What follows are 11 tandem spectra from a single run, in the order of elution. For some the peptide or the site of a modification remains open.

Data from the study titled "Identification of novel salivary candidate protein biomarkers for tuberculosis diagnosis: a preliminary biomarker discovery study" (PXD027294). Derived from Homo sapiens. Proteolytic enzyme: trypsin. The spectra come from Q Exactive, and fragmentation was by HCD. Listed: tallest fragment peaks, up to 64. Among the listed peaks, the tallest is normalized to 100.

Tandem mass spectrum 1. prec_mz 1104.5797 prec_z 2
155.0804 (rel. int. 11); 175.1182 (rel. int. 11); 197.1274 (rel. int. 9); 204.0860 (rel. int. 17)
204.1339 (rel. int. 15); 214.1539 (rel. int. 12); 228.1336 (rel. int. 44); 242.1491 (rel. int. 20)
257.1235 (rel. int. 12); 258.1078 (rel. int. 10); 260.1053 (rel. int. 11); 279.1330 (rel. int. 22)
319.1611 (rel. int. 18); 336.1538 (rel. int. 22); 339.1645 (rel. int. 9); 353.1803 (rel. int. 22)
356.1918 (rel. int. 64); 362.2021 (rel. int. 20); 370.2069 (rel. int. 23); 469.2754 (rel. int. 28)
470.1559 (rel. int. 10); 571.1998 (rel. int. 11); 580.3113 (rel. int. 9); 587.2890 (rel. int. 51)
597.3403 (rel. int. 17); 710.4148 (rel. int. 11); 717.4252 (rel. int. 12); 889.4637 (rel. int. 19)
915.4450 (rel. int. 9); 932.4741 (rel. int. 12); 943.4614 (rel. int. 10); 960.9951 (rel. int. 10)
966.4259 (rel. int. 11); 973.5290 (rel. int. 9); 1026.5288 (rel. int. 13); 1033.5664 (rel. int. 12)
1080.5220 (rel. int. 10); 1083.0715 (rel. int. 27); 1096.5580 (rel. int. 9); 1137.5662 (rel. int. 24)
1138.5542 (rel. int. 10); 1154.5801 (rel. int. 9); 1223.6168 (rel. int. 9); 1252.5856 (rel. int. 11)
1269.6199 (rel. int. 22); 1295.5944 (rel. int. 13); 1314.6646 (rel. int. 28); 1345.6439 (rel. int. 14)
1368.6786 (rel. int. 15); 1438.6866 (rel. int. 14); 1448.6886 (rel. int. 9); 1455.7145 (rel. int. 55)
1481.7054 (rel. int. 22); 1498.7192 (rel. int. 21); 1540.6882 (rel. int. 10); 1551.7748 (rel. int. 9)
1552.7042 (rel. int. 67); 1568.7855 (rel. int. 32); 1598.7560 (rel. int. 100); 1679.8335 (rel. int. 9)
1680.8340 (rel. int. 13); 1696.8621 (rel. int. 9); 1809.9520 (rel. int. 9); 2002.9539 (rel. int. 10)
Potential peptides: not identified
Measured neutral mass: 2207.145 Da

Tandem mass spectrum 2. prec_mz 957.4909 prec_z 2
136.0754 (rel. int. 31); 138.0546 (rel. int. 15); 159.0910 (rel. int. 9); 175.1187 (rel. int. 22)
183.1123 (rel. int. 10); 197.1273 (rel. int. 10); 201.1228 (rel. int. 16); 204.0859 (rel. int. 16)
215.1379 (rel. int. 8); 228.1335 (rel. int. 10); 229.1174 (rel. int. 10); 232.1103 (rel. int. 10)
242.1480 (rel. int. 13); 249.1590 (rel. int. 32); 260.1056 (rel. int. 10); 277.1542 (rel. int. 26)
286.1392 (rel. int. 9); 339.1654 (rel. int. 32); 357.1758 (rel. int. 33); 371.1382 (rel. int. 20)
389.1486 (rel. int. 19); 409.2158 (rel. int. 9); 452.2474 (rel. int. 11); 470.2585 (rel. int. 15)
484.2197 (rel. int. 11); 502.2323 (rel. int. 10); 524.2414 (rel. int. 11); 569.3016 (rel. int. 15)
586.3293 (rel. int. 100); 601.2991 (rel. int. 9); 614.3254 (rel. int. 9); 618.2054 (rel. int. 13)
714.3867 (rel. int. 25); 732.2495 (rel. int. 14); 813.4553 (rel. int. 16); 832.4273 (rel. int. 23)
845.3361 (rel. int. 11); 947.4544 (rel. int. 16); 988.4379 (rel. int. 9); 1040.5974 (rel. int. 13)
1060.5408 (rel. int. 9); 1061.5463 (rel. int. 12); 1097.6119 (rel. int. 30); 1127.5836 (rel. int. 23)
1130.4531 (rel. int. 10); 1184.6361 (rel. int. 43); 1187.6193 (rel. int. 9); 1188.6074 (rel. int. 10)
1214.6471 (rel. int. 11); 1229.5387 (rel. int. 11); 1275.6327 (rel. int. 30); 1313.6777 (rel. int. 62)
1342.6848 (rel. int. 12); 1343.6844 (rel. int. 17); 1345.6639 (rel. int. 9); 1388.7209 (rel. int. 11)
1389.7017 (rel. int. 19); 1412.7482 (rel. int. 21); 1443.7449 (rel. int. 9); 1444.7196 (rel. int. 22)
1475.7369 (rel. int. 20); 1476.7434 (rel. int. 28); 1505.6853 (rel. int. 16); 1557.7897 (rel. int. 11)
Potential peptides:
- LGEHSLSQLDWTEQIR via the M+2 peak [probable]
Cleavages seen: 8 of 15
Protein match: Kallikrein-12 (KLK12, Q9UKR0)
Measured neutral mass: 1912.967 Da (M+2 peak)
Fragment ions: 159.0910: immonium W, 175.1187: y1, 524.2414: b5, 832.4273: y6, 947.4544: y7, 1060.5408: y8, 1061.5463: y8 M+1, 1188.6074: y9, 1275.6327: y10, 1388.7209: y11, 1475.7369: y12, 1476.7434: y12 M+1

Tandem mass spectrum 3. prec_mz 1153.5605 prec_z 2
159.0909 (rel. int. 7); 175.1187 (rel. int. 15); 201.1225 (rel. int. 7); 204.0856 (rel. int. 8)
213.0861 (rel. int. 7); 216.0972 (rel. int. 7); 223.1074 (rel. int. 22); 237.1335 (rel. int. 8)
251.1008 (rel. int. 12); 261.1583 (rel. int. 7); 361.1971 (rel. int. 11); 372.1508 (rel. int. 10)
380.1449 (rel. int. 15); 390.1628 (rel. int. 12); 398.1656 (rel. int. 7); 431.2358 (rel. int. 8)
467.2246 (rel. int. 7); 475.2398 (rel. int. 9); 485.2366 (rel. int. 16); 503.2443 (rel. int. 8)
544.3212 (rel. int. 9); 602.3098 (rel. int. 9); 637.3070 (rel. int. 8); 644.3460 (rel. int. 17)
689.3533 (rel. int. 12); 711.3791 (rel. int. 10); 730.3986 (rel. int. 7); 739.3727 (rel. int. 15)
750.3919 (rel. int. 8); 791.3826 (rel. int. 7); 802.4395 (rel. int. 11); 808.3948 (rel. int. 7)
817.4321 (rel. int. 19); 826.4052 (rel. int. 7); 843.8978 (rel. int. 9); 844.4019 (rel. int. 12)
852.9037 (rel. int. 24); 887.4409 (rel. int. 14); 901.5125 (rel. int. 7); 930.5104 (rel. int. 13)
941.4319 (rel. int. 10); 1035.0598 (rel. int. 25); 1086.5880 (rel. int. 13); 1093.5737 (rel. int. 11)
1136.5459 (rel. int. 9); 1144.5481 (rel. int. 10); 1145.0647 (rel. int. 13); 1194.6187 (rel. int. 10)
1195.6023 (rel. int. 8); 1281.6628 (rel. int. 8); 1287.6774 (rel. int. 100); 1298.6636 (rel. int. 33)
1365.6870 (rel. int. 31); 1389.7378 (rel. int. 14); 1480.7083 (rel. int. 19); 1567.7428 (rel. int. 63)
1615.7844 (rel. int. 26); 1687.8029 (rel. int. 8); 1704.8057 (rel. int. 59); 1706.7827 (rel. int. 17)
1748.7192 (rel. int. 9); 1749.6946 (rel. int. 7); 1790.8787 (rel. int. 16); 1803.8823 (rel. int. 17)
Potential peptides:
- SSQSLVHSDGNTYLSWLQQR [confident]
Cleavages seen: 14 of 19
Measured neutral mass: 2305.106 Da
Fragment ions: 159.0909: immonium W, 175.1187: y1, 201.1225: internal SL, 216.0972: internal SQ, 237.1335: internal VH, 372.1508: b4-H2O, 390.1628: b4, 431.2358: y3, 485.2366: b5-H2O, 503.2443: b5, 544.3212: y4, 602.3098: b6, 711.3791: a7, 730.3986: y5, 739.3727: b7, 808.3948: b8-H2O, 817.4321: y6, 826.4052: b8, 843.8978: y14-H2O(2+), 844.4019: y14-NH3(2+), 852.9037: y14(2+), 930.5104: y7, 941.4319: b9, 1093.5737: y8, 1144.5481: precursor-H2O(2+), 1145.0647: precursor-NH3(2+), 1194.6187: y9, 1365.6870: y11, 1480.7083: y12, 1567.7428: y13, 1687.8029: y14-NH3, 1704.8057: y14, 1803.8823: y15

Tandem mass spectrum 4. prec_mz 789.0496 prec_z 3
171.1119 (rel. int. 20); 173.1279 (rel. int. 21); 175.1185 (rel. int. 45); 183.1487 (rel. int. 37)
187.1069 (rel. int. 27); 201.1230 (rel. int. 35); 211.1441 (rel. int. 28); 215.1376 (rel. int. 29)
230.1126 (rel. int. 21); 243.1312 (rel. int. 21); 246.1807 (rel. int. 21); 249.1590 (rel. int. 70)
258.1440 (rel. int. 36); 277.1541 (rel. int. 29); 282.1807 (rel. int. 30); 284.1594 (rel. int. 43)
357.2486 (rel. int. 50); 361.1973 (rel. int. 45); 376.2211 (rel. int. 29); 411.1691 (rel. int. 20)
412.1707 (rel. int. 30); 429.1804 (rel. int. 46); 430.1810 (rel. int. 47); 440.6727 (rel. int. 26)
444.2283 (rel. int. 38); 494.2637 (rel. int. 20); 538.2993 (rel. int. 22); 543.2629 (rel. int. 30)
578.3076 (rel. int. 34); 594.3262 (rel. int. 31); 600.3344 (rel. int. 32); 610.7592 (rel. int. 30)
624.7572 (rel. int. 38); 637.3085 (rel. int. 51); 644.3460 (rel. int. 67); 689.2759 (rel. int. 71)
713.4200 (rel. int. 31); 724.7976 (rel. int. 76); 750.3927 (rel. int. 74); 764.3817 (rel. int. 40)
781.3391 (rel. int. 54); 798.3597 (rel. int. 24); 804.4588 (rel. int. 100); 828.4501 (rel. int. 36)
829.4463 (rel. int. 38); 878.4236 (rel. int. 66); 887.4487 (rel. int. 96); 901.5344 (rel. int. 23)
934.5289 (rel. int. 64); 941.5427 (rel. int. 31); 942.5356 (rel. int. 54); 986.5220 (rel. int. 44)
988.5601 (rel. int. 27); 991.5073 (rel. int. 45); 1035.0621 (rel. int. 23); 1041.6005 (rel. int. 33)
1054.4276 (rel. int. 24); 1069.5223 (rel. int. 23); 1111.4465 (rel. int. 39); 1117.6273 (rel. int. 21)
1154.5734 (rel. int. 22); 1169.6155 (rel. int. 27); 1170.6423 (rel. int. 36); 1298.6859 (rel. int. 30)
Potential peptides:
- KGDTFS(fo)C(cam)MVGHEALPLAFTQK [unlikely]
- KGDT(fo)FSC(cam)MVGHEALPLAFTQK [unlikely]
Measured neutral mass: 2364.127 Da
Fragment ions (first sequence): 258.1440: y2-NH3, 282.1807: internal ALP, 376.2211: y3, 594.3262: y5, 624.7572: b11(2+), 689.2759: b12(2+), 724.7976: b13(2+), 781.3391: b14(2+), 804.4588: y7, 1054.4276: b9, 1111.4465: b10, 1117.6273: y10

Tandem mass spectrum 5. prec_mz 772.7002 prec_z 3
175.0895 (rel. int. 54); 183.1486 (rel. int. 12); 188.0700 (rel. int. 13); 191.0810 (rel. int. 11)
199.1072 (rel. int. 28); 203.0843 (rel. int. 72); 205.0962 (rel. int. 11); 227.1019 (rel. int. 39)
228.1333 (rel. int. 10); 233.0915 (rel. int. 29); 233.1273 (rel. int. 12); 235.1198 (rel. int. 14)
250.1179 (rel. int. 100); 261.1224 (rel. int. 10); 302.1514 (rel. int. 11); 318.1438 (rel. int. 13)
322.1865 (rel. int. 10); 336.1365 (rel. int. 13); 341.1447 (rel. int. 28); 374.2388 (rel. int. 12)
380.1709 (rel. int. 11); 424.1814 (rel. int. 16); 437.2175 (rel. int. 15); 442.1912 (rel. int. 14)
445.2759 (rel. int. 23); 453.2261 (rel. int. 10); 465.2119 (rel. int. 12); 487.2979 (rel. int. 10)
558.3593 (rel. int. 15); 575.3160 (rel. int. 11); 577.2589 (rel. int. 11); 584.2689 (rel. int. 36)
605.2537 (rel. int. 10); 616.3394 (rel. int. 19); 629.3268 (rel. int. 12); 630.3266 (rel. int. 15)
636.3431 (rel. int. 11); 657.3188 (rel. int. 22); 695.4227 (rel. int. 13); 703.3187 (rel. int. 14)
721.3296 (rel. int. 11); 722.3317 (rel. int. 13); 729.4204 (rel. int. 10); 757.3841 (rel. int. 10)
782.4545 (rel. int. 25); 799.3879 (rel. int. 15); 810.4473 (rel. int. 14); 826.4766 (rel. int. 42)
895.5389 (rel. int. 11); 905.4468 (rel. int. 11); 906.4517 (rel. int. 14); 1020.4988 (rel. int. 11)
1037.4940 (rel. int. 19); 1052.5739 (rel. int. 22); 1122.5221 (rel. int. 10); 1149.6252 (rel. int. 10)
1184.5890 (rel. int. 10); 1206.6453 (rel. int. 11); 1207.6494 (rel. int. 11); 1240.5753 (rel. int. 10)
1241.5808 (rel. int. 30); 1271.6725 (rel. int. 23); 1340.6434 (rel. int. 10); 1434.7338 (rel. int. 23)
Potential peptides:
- NYPENTYYS(fo)NFISHLANIK [unlikely]
Measured neutral mass: 2315.079 Da
Fragment ions: 250.1179: a2, 322.1865: internal HLA, 341.1447: internal PEN, 374.2388: y3, 442.1912: internal PENT, 445.2759: y4, 558.3593: y5, 605.2537: internal PENTY, 636.3431: y11(2+), 695.4227: y6, 782.4545: y7, 895.5389: y8, 1271.6725: y11, 1434.7338: y12

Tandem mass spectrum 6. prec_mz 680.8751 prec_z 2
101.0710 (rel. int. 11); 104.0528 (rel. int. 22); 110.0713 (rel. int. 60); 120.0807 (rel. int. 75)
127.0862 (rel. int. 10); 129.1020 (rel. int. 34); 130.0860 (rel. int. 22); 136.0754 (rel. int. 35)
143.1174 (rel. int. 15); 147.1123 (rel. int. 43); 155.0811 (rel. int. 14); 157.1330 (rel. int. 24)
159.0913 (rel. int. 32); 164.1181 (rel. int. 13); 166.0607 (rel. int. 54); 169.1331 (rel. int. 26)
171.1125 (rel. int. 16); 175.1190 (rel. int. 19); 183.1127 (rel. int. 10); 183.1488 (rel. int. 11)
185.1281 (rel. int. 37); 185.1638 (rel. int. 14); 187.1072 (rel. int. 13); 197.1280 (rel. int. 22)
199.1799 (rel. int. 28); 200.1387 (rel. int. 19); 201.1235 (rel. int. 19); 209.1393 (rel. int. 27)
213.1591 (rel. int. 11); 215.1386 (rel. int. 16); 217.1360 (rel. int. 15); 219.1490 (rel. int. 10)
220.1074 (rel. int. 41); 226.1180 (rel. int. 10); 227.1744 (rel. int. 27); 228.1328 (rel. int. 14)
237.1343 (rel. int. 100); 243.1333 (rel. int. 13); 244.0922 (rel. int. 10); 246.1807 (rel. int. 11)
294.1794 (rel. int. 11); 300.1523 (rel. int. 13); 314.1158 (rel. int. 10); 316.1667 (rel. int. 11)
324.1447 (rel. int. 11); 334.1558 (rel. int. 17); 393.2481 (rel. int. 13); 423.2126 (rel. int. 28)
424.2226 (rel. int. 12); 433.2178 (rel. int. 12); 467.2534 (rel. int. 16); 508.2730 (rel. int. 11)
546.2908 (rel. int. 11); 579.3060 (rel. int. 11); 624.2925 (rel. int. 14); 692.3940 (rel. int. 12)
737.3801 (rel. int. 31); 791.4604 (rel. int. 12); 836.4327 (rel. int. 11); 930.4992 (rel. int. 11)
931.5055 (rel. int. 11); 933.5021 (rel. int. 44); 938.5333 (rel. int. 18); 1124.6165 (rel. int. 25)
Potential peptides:
- VHWFVLADFVK [confident]
Cleavages seen: 9 of 10
Protein match: Carbonic anhydrase 6 (CA6, P23280)
Measured neutral mass: 1359.736 Da
Fragment ions: 110.0713: immonium H, 120.0807: immonium F, 129.1020: y1-H2O, 130.0860: y1-NH3, 147.1123: y1, 159.0913: immonium W, 209.1393: a2, 237.1343: b2, 246.1807: y2, 300.1523: internal LAD, 393.2481: y3, 423.2126: b3, 508.2730: y4, 579.3060: y5, 692.3940: y6, 791.4604: y7, 938.5333: y8, 1124.6165: y9

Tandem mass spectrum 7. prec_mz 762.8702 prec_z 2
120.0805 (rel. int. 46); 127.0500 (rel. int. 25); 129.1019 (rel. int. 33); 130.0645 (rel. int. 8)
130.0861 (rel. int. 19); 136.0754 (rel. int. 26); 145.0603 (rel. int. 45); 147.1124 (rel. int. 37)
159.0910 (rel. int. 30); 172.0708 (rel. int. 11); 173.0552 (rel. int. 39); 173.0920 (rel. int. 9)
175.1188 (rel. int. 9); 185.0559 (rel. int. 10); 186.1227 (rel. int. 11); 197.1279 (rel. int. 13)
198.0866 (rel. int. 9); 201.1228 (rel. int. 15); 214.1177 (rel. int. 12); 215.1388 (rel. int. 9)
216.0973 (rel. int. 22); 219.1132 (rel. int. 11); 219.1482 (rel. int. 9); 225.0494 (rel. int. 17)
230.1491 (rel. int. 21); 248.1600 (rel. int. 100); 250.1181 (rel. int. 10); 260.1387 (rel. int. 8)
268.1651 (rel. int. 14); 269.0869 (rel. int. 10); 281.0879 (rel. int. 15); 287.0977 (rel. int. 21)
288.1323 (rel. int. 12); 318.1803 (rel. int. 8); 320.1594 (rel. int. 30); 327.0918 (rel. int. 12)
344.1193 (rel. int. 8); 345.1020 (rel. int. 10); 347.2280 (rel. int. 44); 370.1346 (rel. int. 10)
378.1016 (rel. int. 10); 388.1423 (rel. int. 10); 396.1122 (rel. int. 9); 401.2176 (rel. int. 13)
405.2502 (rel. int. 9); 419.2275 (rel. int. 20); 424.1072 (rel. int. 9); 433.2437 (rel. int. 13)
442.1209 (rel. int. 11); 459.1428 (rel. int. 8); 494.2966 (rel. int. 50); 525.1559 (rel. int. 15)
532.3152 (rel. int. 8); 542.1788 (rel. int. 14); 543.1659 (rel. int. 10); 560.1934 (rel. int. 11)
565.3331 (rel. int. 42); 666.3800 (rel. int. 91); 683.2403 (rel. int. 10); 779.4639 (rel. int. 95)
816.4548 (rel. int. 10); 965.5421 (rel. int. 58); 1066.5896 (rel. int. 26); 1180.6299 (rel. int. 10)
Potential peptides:
- DGN(deam)GNTWLTAFVTK [possible]
- DGNGN(deam)TWLTAFVTK [unlikely]
Measured neutral mass: 1523.726 Da
Fragment ions (first sequence): 120.0805: immonium F, 129.1019: y1-H2O, 130.0861: y1-NH3, 145.0603: a2, 147.1124: y1, 159.0910: immonium W, 172.0708: internal GN, 173.0552: b2, 173.0920: internal TA, 197.1279: internal LT-H2O, 198.0866: internal NT-H2O, 201.1228: internal VT, 215.1388: internal LT, 216.0973: internal NT, 219.1132: internal AF, 230.1491: y2-H2O, 248.1600: y2, 260.1387: internal TW-CO, 287.0977: internal N(deam)GN, 288.1323: internal TW, 318.1803: internal AFV, 320.1594: internal TAF, 327.0918: b4-H2O, 344.1193: internal GN(deam)GN, 345.1020: b4, 347.2280: y3, 388.1423: internal N(deam)GNT, 401.2176: internal TWL, 419.2275: internal TAFV, 433.2437: internal LTAF, 442.1209: b5-NH3, 459.1428: b5, 494.2966: y4, 542.1788: b6-H2O, 543.1659: b6-NH3, 560.1934: b6, 565.3331: y5, 666.3800: y6, 779.4639: y7, 965.5421: y8, 1066.5896: y9, 1180.6299: y10

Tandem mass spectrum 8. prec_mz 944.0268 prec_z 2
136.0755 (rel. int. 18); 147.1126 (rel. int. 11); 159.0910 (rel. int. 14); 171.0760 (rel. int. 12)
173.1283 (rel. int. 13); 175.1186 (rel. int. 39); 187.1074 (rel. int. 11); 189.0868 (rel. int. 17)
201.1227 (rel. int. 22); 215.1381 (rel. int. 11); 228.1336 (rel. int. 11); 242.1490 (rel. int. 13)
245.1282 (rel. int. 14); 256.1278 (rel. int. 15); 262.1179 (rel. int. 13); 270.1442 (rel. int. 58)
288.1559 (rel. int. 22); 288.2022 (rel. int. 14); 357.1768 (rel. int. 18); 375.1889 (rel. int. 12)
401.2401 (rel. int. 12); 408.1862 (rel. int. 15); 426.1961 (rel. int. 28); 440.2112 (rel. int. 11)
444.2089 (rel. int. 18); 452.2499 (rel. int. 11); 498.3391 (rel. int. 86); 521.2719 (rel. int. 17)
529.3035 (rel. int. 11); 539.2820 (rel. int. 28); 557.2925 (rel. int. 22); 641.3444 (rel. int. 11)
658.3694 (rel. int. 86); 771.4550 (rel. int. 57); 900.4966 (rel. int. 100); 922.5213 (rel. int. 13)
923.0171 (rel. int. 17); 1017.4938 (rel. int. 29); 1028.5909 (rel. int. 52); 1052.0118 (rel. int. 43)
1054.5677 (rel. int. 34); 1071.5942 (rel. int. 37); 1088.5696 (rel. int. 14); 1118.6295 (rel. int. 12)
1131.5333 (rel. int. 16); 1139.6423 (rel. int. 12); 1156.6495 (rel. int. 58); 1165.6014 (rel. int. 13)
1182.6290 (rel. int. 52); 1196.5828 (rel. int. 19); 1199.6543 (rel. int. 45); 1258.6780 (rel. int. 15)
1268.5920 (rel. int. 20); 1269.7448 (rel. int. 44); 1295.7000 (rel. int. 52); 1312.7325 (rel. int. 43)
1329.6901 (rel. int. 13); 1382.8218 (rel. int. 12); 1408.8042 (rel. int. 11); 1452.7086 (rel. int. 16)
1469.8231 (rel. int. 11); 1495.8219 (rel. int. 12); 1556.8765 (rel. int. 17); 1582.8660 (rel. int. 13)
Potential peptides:
- STVSSLLQK(carb)EIC(cam)PLIR [probable]
Cleavages seen: 12 of 15
Protein match: BPI fold-containing family A member 2 (BPIFA2, Q96DR5)
Measured neutral mass: 1886.039 Da
Fragment ions: 171.0760: b2-H2O, 173.1283: internal TV-CO, 175.1186: y1, 187.1074: internal VS, 189.0868: b2, 201.1227: internal TV, 242.1490: internal LQ, 270.1442: b3-H2O, 288.1559: b3, 288.2022: y2, 357.1768: b4-H2O, 375.1889: b4, 401.2401: internal SSLL, 444.2089: b5-H2O, 498.3391: y4, 557.2925: b6-H2O, 641.3444: y5-NH3, 658.3694: y5, 771.4550: y6, 900.4966: y7, 1054.5677: y8-NH3, 1071.5942: y8, 1182.6290: y9-NH3, 1199.6543: y9, 1312.7325: y10, 1408.8042: y11-NH3, 1495.8219: y12-NH3, 1582.8660: y13-NH3

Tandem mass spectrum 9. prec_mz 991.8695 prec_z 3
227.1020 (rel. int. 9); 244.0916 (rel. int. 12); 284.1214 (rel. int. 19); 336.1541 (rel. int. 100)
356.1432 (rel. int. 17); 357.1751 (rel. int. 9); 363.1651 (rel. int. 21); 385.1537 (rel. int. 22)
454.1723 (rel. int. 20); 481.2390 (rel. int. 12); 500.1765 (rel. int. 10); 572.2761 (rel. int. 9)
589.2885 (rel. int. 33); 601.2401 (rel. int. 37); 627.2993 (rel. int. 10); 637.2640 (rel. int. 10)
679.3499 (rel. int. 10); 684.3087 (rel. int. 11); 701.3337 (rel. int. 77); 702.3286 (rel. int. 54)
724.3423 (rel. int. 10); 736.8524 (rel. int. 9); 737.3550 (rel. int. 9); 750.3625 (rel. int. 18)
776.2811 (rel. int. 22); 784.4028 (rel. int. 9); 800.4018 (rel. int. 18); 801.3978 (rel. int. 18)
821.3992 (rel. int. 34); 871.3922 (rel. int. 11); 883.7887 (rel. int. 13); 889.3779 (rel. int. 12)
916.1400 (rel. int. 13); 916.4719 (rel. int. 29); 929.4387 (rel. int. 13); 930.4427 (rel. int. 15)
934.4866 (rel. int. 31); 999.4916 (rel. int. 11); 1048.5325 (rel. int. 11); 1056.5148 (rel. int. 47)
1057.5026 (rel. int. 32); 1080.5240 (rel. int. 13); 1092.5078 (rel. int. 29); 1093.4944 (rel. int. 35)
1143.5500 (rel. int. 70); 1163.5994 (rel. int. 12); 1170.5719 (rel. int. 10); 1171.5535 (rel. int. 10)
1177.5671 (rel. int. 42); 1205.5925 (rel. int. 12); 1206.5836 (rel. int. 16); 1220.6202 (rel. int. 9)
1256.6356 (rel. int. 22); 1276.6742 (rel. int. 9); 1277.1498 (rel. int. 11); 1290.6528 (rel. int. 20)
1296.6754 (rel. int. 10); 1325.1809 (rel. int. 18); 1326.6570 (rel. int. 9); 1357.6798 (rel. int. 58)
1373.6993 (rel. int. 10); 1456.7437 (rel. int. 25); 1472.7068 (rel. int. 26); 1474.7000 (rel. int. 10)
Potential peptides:
- AVISTVERGAGRGRPQAKPIPEAEEAQR [unlikely]
- LNIGDQIMSINGTSLVGLPLSTC(cam)QSIIK via the M+1 peak [unlikely]
Measured neutral mass: 2972.587 Da
Fragment ions (first sequence): 929.4387: y8, 930.4427: y8 M+1

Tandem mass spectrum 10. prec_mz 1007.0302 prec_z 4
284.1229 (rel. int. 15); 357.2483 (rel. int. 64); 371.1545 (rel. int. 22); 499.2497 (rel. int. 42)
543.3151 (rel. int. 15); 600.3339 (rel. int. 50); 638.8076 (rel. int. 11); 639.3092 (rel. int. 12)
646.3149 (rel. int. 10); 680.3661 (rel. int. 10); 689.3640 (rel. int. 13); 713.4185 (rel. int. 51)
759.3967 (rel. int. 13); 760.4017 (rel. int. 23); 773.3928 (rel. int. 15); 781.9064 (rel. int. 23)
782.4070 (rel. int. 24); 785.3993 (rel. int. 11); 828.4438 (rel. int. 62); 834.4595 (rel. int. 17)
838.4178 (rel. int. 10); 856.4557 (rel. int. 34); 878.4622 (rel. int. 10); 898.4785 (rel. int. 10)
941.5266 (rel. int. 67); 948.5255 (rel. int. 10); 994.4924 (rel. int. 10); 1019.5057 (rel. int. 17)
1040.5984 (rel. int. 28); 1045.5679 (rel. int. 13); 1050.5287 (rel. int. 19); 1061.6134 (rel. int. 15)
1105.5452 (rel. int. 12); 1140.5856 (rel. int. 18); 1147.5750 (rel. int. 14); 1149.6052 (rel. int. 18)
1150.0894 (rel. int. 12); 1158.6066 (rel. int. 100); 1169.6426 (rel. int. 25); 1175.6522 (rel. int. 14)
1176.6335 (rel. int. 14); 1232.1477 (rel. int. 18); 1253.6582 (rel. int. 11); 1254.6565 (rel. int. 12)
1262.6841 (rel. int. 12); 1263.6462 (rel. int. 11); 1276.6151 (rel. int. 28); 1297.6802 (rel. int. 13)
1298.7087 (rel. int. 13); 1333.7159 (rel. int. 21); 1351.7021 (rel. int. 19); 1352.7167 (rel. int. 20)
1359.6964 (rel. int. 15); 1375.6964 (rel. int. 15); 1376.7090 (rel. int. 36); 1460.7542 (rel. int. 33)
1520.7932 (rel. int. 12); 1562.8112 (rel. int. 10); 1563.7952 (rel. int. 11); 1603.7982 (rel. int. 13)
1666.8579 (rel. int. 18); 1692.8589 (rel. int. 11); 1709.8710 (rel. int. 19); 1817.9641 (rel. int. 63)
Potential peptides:
- AILDK(carb)LHNLNSNWFPEGSKPFIYQEVIDLGGEPIK [probable]
Cleavages seen: 18 of 34
Protein match: Alpha-amylase 1A (AMY1A, P0DUB6)
Measured neutral mass: 4024.092 Da
Fragment ions: 284.1229: internal PEG, 357.2483: y3, 371.1545: internal PEGS, 499.2497: internal PEGSK, 543.3151: y5, 600.3339: y6, 713.4185: y7, 773.3928: b13-NH3(2+), 781.9064: b13(2+), 782.4070: b13(2+) M+1, 828.4438: y8, 941.5266: y9, 948.5255: b8, 1040.5984: y10, 1045.5679: y19(2+), 1061.6134: b9, 1149.6052: y21-H2O(2+), 1150.0894: y21-NH3(2+), 1158.6066: y21(2+), 1169.6426: y11, 1175.6522: b10, 1232.1477: y22(2+), 1262.6841: b11, 1359.6964: b12-NH3, 1376.7090: b12, 1460.7542: y13, 1562.8112: b13, 1692.8589: b14-NH3, 1709.8710: b14, 1817.9641: y16

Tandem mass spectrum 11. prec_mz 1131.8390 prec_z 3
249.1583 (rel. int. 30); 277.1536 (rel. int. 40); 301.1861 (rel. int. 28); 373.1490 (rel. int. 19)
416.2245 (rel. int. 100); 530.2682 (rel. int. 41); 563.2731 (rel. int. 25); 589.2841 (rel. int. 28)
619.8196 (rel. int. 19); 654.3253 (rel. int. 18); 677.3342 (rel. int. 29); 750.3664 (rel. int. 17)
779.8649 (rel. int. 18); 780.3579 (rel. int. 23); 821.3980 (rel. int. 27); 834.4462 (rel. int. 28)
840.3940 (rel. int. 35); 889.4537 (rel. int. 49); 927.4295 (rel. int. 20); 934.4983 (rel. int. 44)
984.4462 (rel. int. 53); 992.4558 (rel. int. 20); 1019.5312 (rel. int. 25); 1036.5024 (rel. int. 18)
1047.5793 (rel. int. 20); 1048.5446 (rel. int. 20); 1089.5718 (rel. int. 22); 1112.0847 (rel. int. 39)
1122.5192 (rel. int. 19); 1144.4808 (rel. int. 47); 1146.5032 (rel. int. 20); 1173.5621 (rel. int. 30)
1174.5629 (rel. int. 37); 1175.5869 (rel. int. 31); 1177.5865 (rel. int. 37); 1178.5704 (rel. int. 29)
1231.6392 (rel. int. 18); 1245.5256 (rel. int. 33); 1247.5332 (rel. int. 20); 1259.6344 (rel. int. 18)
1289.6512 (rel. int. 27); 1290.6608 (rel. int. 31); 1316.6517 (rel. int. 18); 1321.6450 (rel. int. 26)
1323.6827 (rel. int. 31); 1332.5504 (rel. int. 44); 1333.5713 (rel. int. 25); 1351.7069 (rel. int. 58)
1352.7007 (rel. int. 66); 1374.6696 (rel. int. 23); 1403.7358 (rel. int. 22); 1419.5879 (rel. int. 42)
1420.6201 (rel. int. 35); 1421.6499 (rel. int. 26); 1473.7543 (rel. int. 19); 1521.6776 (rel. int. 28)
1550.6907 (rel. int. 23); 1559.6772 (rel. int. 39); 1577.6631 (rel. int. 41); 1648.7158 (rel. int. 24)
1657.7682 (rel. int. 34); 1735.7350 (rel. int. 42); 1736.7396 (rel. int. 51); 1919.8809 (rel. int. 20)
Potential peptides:
- IYVDAVIN(deam)HMC(cam)GNAVSAGTSSTC(cam)GSYFNPGSR [possible]
- IYVDAVINHMC(cam)GN(deam)AVSAGTSSTC(cam)GSYFNPGSR [unlikely]
- IYVDAVINHMC(cam)GNAVSAGTSSTC(cam)GSYFNPGSR via the M+1 peak [unlikely]
Measured neutral mass: 3392.495 Da
Fragment ions (first sequence): 249.1583: a2, 277.1536: b2, 416.2245: y4, 530.2682: y5, 677.3342: y6, 780.3579: b14(2+), 840.3940: y7, 889.4537: b8, 927.4295: y8, 984.4462: y9, 1144.4808: y10, 1245.5256: y11, 1332.5504: y12, 1419.5879: y13, 1550.6907: y30-NH3(2+), 1559.6772: b14, 1577.6631: y15, 1648.7158: y16, 1735.7350: y17, 1736.7396: y17 M+1